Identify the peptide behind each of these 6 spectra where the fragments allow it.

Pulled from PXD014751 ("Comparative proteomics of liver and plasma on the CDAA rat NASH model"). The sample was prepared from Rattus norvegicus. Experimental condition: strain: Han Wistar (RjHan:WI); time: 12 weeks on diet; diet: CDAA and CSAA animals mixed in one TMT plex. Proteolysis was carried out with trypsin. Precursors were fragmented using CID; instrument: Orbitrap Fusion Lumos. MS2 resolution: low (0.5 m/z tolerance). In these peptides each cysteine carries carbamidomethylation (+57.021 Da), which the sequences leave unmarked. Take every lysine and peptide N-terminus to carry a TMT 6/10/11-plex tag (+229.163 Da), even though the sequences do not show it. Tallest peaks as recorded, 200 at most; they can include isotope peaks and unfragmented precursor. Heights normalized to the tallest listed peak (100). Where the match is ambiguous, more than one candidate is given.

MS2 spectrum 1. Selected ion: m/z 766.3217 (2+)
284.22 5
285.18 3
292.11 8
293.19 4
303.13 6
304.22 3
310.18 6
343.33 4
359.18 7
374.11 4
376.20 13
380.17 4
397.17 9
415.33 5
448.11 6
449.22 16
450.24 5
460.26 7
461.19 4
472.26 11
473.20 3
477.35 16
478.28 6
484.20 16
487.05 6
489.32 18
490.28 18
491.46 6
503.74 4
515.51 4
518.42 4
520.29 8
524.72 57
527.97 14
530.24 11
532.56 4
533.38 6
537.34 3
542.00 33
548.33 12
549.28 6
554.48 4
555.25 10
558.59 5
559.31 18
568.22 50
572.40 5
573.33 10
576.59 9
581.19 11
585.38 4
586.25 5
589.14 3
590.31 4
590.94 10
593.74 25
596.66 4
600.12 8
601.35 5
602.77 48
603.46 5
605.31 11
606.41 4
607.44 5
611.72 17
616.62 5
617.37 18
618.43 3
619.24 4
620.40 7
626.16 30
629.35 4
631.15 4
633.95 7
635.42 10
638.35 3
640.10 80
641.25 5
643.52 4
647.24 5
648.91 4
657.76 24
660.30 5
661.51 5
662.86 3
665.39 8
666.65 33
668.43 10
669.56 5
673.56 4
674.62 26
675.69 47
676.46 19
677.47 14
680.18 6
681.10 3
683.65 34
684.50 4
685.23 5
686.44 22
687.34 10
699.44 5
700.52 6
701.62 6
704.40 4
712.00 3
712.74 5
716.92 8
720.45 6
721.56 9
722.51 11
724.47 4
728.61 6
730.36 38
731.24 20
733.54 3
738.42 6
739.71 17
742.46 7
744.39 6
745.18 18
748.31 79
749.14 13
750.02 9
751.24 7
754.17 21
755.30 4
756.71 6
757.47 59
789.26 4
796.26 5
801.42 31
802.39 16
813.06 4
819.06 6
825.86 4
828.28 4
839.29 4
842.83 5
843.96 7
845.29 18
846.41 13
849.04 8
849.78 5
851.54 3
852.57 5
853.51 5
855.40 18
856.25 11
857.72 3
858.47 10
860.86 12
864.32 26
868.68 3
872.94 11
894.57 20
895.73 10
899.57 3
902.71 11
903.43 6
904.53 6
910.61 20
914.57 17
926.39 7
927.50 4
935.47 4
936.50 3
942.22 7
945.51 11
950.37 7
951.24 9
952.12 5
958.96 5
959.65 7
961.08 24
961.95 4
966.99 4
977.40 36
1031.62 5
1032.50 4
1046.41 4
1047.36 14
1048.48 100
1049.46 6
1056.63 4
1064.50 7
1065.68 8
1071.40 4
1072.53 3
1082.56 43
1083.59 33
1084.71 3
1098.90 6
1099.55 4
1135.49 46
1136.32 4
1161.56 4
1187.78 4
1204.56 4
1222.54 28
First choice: unknown

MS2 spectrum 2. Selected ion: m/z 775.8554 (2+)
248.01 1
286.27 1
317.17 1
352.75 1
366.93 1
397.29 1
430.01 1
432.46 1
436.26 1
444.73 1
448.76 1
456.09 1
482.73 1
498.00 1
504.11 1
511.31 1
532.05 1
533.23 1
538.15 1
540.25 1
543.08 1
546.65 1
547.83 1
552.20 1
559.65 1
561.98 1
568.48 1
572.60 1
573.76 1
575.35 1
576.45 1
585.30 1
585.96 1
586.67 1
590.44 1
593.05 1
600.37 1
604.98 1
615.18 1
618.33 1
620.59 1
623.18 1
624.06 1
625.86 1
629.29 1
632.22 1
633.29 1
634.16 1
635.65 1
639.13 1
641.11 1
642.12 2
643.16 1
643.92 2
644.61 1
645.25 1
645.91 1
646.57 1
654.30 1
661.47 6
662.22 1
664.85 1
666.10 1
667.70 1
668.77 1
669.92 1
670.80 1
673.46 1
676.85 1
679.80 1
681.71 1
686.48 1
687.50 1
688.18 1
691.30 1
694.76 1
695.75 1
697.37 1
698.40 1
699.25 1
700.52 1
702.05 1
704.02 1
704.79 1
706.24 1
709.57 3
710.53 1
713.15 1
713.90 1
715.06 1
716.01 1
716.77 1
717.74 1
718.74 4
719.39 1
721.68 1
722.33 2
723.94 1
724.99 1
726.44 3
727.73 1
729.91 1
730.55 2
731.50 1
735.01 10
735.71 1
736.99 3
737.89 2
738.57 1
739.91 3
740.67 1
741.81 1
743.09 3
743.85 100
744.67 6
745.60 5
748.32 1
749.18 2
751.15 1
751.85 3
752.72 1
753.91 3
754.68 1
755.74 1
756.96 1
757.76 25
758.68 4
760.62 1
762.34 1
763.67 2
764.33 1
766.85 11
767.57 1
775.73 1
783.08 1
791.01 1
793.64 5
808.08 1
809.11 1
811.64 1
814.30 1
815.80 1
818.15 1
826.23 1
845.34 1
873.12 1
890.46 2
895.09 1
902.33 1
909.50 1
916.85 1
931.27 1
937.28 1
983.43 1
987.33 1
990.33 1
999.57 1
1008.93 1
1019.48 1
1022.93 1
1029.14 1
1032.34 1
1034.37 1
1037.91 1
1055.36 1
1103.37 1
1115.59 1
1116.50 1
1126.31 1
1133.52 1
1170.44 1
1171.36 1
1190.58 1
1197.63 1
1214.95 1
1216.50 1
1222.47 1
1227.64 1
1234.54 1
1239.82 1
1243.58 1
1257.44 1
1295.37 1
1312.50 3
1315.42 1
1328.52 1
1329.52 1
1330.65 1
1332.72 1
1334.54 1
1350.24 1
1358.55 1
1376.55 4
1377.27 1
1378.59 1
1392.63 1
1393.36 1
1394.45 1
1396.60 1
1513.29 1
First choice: no reliable match

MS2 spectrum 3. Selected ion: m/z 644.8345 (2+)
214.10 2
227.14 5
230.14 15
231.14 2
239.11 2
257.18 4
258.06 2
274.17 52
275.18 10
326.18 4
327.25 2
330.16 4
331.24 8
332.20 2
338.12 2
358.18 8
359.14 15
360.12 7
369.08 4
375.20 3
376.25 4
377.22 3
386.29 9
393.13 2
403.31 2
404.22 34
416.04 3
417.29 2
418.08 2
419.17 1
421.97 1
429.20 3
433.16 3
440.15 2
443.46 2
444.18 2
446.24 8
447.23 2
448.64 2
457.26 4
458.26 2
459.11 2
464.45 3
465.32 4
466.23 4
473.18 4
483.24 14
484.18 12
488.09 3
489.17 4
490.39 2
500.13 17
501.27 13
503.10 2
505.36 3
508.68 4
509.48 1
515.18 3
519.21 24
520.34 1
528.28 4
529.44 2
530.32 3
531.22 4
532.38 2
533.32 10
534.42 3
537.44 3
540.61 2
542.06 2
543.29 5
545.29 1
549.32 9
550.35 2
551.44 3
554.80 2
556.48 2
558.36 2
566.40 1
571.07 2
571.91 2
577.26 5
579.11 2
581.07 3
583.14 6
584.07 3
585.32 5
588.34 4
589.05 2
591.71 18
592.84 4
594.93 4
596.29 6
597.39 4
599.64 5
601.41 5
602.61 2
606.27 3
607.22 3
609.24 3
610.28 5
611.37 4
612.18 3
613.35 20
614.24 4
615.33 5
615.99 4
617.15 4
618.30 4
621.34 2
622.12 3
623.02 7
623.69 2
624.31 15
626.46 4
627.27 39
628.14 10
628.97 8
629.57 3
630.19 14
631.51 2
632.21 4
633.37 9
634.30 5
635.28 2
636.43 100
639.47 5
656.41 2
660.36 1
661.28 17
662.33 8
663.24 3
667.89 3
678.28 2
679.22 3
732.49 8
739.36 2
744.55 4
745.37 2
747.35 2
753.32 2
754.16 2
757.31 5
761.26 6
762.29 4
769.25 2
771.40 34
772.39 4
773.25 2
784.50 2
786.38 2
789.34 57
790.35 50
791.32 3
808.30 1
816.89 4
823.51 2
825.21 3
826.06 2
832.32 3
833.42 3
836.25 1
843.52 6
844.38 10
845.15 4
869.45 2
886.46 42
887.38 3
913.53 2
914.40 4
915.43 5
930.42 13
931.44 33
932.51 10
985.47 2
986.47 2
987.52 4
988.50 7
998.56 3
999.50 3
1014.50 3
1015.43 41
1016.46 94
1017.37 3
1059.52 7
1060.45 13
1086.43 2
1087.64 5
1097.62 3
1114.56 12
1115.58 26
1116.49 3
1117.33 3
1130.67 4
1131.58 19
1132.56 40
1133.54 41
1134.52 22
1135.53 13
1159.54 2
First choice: ESSQQPEVR
Assignment confidence: 0.80
Not ruled out: none
Fragment ions: 274.17 y2; 331.24 a1; 359.14 b1; 446.24 b2; 447.23 b2 13C; 483.24 y4-NH3; 500.13 y4; 515.18 b3-H2O; 533.32 b3; 534.42 b3 13C; 610.28 y5-H2O; 661.28 b4; 662.33 b4 13C; 739.36 y6-NH3; 771.40 b5-H2O; 789.34 b5; 886.46 b6; 887.38 b6 13C; 930.42 y8; 1015.43 b7; 1114.56 b8

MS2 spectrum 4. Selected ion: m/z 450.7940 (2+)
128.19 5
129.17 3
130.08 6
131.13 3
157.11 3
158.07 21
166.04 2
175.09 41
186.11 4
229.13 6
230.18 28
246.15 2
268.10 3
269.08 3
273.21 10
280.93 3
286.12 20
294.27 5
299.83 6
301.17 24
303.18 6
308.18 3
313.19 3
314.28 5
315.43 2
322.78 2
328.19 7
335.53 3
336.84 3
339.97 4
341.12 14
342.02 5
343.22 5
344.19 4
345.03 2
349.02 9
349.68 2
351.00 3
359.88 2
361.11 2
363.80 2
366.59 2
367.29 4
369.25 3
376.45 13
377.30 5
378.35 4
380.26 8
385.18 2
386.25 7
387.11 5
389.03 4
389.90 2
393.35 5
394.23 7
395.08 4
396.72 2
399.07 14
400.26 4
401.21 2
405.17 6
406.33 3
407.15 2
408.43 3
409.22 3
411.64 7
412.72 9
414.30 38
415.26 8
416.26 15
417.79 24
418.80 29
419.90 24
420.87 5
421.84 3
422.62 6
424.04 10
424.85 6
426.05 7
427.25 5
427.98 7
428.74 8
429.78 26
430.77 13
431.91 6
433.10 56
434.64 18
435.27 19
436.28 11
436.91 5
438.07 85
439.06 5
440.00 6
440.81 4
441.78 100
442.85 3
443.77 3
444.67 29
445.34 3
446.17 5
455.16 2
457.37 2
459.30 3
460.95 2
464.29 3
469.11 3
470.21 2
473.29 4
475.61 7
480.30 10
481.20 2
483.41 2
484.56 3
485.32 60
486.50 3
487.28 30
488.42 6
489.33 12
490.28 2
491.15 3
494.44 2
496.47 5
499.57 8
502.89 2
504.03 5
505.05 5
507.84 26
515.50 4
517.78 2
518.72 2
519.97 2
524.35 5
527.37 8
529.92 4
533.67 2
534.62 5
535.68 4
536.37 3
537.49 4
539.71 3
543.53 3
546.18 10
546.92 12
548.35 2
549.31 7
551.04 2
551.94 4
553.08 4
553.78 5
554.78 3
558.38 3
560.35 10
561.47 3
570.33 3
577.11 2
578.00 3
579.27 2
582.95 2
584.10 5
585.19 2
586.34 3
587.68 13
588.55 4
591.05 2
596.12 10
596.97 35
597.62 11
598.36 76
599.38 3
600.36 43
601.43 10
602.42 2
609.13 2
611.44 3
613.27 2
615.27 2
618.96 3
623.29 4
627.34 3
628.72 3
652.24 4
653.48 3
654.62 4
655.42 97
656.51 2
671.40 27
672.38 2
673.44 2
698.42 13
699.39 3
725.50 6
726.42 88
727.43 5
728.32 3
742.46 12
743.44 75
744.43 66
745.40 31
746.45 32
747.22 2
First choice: ALALGAR
Assignment confidence: 0.80
Not ruled out: none
Fragment ions: 158.07 y1-NH3; 175.09 y1; 246.15 y2; 273.21 a1; 286.12 y3-NH3; 301.17 b1; 303.18 y3; 386.25 a2; 414.30 b2; 415.26 b2 13C; 416.26 y4; 441.78 p-H2O++; 485.32 b3; 486.50 b3 13C; 487.28 y5; 488.42 y5 13C; 598.36 b4; 599.38 b4 13C; 600.36 y6; 601.43 y6 13C; 655.42 b5; 656.51 b5 13C; 698.42 a6; 726.42 b6; 727.43 b6 13C

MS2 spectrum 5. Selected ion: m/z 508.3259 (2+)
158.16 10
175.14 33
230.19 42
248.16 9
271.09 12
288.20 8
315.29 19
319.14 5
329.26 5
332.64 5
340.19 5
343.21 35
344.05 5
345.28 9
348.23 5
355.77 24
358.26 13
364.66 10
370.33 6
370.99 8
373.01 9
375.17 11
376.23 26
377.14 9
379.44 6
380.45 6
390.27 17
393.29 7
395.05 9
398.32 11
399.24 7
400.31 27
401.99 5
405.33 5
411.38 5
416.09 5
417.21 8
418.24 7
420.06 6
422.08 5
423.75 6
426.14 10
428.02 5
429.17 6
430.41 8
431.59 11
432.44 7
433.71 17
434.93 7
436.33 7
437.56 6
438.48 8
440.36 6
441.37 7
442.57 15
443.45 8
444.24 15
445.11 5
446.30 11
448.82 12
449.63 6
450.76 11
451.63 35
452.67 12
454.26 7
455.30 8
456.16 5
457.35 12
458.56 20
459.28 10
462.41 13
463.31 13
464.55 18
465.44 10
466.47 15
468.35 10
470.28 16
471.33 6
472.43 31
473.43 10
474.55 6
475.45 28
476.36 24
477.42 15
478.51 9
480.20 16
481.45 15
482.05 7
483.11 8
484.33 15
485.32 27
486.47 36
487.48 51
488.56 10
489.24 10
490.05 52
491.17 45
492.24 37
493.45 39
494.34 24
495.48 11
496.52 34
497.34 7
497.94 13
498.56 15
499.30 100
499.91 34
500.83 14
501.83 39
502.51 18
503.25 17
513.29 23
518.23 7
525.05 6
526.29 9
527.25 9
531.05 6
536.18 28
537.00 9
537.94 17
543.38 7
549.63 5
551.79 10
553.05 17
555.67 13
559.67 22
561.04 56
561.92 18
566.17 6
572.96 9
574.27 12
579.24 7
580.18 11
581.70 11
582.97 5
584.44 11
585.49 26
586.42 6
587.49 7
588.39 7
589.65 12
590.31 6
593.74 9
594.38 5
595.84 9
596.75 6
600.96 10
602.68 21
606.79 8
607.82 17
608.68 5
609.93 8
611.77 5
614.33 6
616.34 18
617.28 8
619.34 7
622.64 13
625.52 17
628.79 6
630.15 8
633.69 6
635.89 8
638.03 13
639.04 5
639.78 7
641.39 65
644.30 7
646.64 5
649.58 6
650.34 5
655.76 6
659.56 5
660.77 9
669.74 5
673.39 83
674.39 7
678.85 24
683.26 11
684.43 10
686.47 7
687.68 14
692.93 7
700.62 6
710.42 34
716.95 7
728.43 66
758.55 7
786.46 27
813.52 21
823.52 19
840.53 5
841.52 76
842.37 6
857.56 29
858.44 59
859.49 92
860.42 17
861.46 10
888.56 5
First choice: LGLQSLR
Assignment confidence: 0.85
Not ruled out: none
Monoisotopic mass: 1014.6389 Da | Precursor error: -1.6 ppm
Fragment ions: 175.14 y1; 288.20 y2; 315.29 a1; 343.21 b1; 375.17 y3; 400.31 b2; 485.32 a3; 499.30 p-H2O++; 503.25 y4; 513.29 b3; 616.34 y5; 617.28 y5 13C; 641.39 b4; 673.39 y6; 674.39 y6 13C; 710.42 b5-H2O; 728.43 b5; 823.52 b6-H2O; 841.52 b6; 842.37 b6 13C

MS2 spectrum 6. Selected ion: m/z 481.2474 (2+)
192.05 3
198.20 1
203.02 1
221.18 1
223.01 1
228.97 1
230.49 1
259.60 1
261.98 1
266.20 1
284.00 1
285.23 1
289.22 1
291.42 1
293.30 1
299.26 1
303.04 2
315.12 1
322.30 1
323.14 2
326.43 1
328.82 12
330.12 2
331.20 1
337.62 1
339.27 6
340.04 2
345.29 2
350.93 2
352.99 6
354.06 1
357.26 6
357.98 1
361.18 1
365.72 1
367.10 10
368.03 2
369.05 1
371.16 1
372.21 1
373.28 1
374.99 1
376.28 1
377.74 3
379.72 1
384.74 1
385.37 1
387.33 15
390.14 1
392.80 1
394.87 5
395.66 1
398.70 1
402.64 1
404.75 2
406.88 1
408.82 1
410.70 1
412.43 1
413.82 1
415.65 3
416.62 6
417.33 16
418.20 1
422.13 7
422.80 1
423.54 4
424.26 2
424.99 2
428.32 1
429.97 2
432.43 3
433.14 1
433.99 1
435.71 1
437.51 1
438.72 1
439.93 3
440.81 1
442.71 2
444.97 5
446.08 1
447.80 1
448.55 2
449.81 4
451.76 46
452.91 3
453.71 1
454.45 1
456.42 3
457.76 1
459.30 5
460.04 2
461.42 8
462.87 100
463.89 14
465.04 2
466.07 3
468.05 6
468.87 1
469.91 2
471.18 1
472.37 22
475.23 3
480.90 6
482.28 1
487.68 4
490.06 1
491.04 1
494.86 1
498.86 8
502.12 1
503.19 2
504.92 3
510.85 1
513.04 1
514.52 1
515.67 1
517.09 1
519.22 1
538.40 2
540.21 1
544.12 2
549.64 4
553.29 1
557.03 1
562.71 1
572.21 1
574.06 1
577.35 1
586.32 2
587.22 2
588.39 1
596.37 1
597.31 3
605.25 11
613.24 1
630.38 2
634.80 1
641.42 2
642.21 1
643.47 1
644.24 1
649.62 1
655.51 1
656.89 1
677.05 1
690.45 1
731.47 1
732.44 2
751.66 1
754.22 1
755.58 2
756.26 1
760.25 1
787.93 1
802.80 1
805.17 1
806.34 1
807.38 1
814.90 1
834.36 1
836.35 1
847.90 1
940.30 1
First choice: no reliable match